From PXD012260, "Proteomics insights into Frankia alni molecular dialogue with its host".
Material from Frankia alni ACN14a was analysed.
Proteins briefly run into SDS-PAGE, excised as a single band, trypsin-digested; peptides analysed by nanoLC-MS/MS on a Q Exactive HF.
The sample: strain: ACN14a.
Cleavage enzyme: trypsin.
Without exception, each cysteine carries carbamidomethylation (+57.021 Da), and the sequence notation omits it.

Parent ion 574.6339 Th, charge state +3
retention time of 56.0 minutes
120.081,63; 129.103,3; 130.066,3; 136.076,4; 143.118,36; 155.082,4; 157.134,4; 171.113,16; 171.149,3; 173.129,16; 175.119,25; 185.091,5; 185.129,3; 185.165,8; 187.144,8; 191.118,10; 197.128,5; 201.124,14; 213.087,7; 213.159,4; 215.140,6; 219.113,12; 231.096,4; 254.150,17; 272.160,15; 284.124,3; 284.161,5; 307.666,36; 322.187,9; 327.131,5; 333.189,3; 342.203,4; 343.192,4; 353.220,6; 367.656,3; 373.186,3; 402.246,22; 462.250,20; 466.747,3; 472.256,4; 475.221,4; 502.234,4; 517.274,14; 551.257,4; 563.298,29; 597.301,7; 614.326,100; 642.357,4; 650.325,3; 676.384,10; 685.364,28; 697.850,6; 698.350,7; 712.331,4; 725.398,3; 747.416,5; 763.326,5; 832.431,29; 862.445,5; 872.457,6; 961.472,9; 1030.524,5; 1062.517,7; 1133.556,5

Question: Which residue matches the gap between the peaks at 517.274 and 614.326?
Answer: Gap of 97.052 observed, consistent with residue mass 97.053 for proline (P).

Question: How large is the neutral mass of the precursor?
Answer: Computed: 1720.880 Da. Method: (m/z − 1.00728) × 3.

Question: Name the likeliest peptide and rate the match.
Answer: {"GLTVAFATEFAPDNIR": "99%"}

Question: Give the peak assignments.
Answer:
175.119 y1+
402.246 y3+
517.274 y4+
614.326 y5+
307.666 y5++
685.364 y6+
832.431 y7+
961.472 y8+
1062.517 y9+
1133.556 y10+
171.113 b2+
272.160 b3+
597.301 y5-NH3+
254.150 b3-H2O+
353.220 b4-H2O+
642.357 b7-H2O+
872.457 b9-H2O+
143.118 a2+
173.129 internal-TV-CO
185.091 internal-PD-CO
187.144 internal-LT-CO
191.118 internal-AF-CO
197.128 internal-LT-H2O
201.124 internal-TV
213.087 internal-PD
215.140 internal-LT
219.113 internal-AF
231.096 internal-TE
284.124 internal-APD
327.131 internal-PDN
120.081 imm F

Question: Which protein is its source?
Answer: Short chain dehydrogenase/reductase (FRAAL4034, Q0RIJ2), residues 174 to 189.

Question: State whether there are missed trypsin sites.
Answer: Count: 0.

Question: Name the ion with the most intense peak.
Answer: The ion y5+ gives the peak at m/z 614.326; it corresponds to the last 5 residues (PDNIR), charge 1+.

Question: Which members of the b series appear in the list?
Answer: b2 and b3.